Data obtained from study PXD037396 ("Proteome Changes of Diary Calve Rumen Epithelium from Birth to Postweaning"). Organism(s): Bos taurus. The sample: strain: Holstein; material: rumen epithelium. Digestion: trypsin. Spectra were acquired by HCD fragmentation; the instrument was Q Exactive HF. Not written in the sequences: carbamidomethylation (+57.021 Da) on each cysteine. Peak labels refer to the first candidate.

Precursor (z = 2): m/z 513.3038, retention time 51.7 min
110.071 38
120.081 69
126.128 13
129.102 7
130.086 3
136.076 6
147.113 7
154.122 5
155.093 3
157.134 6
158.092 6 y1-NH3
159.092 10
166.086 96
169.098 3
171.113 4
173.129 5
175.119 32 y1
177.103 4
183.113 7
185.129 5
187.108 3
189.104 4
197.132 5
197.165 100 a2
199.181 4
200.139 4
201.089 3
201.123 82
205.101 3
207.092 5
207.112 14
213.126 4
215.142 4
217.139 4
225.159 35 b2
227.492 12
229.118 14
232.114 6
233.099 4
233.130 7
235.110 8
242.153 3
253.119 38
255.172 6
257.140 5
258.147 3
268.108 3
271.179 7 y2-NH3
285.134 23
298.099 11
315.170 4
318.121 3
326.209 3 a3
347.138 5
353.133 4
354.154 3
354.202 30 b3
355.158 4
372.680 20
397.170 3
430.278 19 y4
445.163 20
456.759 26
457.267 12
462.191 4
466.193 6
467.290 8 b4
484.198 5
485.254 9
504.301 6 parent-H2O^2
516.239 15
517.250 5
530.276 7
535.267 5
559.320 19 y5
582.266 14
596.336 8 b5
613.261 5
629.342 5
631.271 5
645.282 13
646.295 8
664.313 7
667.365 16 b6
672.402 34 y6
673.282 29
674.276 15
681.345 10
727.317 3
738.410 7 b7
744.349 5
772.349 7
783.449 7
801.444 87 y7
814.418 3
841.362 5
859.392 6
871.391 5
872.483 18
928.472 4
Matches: {"(+26)-VVELEAAIR": "very likely"}
Mods: an acetaldehyde adduct on the N-terminus
Error: +1.3 ppm
Explained intensity: 31%
Cleavages seen: 7 of 8
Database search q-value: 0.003
Protein match: Envoplakin (EVPL, E1B9N6)
Order not fixed by the main ion series: V1-V2